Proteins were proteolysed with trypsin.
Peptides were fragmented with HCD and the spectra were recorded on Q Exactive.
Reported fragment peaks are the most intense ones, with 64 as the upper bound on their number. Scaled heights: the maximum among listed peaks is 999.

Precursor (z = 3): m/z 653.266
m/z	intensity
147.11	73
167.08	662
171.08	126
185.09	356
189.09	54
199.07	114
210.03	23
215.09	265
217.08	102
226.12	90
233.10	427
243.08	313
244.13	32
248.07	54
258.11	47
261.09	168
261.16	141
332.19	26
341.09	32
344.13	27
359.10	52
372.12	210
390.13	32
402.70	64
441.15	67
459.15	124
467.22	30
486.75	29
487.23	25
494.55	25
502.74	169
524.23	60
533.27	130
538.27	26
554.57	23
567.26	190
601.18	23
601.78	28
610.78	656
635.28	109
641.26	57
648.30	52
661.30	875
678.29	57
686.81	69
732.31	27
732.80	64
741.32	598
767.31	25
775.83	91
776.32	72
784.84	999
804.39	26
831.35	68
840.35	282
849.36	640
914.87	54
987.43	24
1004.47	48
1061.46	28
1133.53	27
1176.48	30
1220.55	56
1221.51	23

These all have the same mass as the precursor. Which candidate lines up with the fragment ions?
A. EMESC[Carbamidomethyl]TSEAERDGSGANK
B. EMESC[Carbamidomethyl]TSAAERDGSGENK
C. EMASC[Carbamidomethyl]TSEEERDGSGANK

A fits best. The counts of b and y ions that match are 20 for A, 13 for B and 11 for C.

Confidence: almost certain, 99%
Peak assignments:
147.11,y1
171.08,int. TS-H2O
189.09,int. TS
199.07,int. ES-H2O
217.08,int. ES
233.10,a2
243.08,b2-H2O
244.13,y2-NH3
248.07,int. SC[Carbamidomethyl]
261.09,b2
261.16,y2
332.19,y3
372.12,b3-H2O
390.13,b3
402.70,y8^2+
459.15,b4-H2O
467.22,y9^2+
502.74,y10^2+
533.27,y6
567.26,y11^2+
601.78,y12-H2O^2+
610.78,y12^2+
648.30,y7
661.30,y13^2+
732.31,y14-H2O^2+
732.80,y14-NH3^2+
741.32,y14^2+
775.83,y15-H2O^2+
776.32,y15-NH3^2+
784.84,y15^2+
804.39,y8
840.35,y16-H2O^2+
849.36,y16^2+
914.87,y17^2+
1004.47,y10
1220.55,y12